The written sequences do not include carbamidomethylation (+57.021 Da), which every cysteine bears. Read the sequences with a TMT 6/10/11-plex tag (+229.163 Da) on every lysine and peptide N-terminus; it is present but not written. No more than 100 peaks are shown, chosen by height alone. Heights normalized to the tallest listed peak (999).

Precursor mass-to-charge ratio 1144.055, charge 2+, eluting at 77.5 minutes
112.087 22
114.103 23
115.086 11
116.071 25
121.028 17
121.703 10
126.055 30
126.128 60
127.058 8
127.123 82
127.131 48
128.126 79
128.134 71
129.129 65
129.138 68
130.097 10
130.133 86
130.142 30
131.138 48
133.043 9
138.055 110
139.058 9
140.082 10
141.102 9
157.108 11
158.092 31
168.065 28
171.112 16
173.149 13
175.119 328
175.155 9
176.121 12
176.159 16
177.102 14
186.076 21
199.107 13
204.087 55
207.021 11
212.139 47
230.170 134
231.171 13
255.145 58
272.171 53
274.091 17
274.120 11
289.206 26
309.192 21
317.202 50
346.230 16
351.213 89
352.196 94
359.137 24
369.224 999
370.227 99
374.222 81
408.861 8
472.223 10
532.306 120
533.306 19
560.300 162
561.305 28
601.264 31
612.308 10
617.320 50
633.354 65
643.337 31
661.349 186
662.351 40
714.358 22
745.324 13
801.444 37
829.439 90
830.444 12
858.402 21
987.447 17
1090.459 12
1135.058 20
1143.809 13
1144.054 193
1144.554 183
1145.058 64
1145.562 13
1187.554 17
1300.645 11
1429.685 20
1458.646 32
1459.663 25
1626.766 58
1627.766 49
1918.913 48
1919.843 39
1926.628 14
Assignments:
* 112.087 = imm R-17
* 126.128 = tag reporter
* 127.123 = tag reporter
* 127.131 = tag reporter
* 128.126 = tag reporter
* 128.134 = tag reporter
* 129.129 = tag reporter
* 129.138 = tag reporter
* 130.133 = tag reporter
* 130.142 = tag reporter
* 131.138 = tag reporter
* 133.043 = imm C(cam)
* 157.108 = y1-18
* 158.092 = y1-17
* 171.112 = TP-28 internal
* 175.119 = y1
* 176.121 = y1 M+1
* 199.107 = TP internal
* 230.170 = cleaved tag
* 231.171 = cleaved tag M+1
* 255.145 = y2-17
* 272.171 = y2
* 274.120 = CI internal
* 289.206 = a1
* 317.202 = b1
* 346.230 = a2
* 351.213 = y3-18
* 352.196 = y3-17
* 359.137 = PTC internal
* 369.224 = y3
* 370.227 = y3 M+1
* 374.222 = b2
* 472.223 = PTCI internal
* 532.306 = a3
* 533.306 = a3 M+1
* 560.300 = b3
* 561.305 = b3 M+1
* 601.264 = PTCIE internal
* 633.354 = a4
* 643.337 = b4-18
* 661.349 = b4
* 662.351 = b4 M+1
* 745.324 = y6
* 801.444 = a6
* 829.439 = b6
* 830.444 = b6 M+1
* 858.402 = y7
* 987.447 = y8
* 1135.058 = parent-18^2
* 1144.054 = parent^2
* 1144.554 = parent^2 M+1
* 1145.058 = parent^2 M+2
* 1145.562 = parent^2 M+3
* 1187.554 = b9
* 1300.645 = b10
* 1429.685 = b11
* 1458.646 = y12
* 1626.766 = y14
* 1627.766 = y14 M+1
* 1918.913 = b15
Ranked matches:
1) SGWTPAPTCIEITCDPPR, 99%
PTMs: only the fixed ones
Calculated monoisotopic mass: 2286.0976 Da
Explained intensity: 86%
From protein: Complement factor H (CFH, Q28085)
Species: Bos taurus
Measured neutral mass: 2286.095 Da

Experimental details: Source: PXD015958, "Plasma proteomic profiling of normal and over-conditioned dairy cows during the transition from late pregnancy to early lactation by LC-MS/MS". Taxonomy: Bos taurus. The protease used was trypsin. Instrument: Q Exactive Plus.